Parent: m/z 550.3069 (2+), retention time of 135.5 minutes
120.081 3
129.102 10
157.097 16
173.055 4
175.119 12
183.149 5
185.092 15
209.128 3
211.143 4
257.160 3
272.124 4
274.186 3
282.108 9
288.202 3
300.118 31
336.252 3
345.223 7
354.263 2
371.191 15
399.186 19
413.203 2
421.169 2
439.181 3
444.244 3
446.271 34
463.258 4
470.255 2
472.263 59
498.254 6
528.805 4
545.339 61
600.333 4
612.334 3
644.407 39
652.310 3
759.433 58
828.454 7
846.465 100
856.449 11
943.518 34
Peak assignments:
mz,ion
175.12,y1
274.19,y2
345.22,y3
446.27,y4
545.34,y5
644.41,y6
759.43,y7
846.47,y8
943.52,y9
472.26,y9++
157.10,b1
257.16,y2-NH3
828.45,y8-H2O
463.26,y9-H2O++
129.10,a1
185.09,int. PS
282.11,int. PSD-H2O
300.12,int. PSD
399.19,int. PSDV
498.25,int. PSDVV
Proposed peptide: (carb)-LPSDVVTAVR (99%)
PTMs: carbamylation on the N-terminus
Error: -3.7 ppm
Bonds covered: 9 of 9

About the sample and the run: Taxon: Homo sapiens. The peptides come from proteins digested with trypsin. The data were collected using HCD fragmentation.